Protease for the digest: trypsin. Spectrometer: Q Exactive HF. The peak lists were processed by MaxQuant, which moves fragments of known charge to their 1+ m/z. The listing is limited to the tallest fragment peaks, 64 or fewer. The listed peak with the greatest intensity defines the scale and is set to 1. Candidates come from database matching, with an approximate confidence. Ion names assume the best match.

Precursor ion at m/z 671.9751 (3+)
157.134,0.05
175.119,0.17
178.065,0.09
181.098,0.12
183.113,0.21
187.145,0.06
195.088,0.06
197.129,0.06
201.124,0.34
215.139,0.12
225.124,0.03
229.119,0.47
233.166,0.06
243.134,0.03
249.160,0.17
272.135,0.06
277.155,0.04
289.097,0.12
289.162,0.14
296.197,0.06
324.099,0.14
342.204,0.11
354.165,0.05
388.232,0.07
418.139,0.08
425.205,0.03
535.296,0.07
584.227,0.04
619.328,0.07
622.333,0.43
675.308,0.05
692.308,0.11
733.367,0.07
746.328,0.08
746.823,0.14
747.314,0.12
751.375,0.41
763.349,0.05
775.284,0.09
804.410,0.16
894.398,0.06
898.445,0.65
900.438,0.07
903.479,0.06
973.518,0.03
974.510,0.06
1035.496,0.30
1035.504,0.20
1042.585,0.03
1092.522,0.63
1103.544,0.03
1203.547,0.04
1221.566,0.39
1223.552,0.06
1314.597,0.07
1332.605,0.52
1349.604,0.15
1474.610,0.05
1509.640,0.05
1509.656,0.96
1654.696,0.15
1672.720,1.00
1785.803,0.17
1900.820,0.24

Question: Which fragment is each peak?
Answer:
- y1 +R, 175.119
- y2 +N, 289.162
- y3 +V, 388.232
- y4 +F, 535.296
- y5 +S, 622.333
- y6 +E, 751.375
- y7 +F, 898.445
- y8 +H, 1035.504
- y9 +G, 1092.522
- y10 +E, 1221.566
- y12 +C[Carbamidomethyl]Q, 1509.656
- y13 +Y, 1672.720
- y14 +I, 1785.803
- y15 +D, 1900.820
- b2 +LD, 229.119
- b3 +I, 342.204
- y2-NH3, 272.135
- y6-H2O, 733.367
- y10-H2O, 1203.547
- y11-NH3, 1332.605
- y12-H2O++, 746.328
- y12-NH3++, 746.823
- y13-H2O, 1654.696
- a2, 201.124
- int. GH, 195.088
- int. IY-CO, 249.160
- int. IY, 277.155
- int. C[Carbamidomethyl]Q, 289.097
- int. YC[Carbamidomethyl], 324.099
- int. C[Carbamidomethyl]QE, 418.139

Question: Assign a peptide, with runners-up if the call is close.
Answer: {"LDIYC[Carbamidomethyl]QEGHFESFVNR": "99%"}

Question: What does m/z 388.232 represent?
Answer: At m/z 388.232 the ion is y3, which denotes the last 3 residues (VNR), charge 1+.

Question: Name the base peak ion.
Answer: The m/z 1672.720 peak is y13, meaning the last 13 residues (YCQEGHFESFVNR), charge 1+.